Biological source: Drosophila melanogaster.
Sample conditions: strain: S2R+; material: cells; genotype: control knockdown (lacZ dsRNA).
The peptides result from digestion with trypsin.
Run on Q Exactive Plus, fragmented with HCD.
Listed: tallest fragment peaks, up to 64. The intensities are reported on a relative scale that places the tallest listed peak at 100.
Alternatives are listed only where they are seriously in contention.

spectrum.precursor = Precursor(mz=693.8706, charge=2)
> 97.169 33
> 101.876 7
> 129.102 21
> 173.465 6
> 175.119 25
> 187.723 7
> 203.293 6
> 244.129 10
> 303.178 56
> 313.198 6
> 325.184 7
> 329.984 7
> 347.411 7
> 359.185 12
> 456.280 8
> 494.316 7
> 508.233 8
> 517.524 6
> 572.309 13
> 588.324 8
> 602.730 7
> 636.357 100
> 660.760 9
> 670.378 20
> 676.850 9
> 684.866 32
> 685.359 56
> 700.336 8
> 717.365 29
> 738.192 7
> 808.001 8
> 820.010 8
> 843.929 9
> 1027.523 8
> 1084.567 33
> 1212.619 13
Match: DKVIVDEREQR
Match confidence: 99%
Mods: none | Elemental formula: C57H99N19O21 | Calculated monoisotopic mass: 1385.7263 Da | Precursor error: +0.3 ppm | Intensity explained: 71% | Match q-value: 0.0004 | Protein: Protein lava lamp (lva, Q8MSS1) | Location: 2694-2704 | Taxon: Drosophila melanogaster | Measured neutral mass: 1385.727 Da
Peaks accounted for: 175.12 is y1, 244.13 is b2, 303.18 is y2, 325.18 is b3-H2O, 359.19 is y5++, 456.28 is b4, 572.31 is y9++, 588.32 is y4, 636.36 is y10++, 670.38 is b6, 684.87 is p-H2O++, 685.36 is p-NH3++, 700.34 is y5-NH3, 717.37 is y5, 1027.52 is y8-NH3, 1084.57 is b9, 1212.62 is b10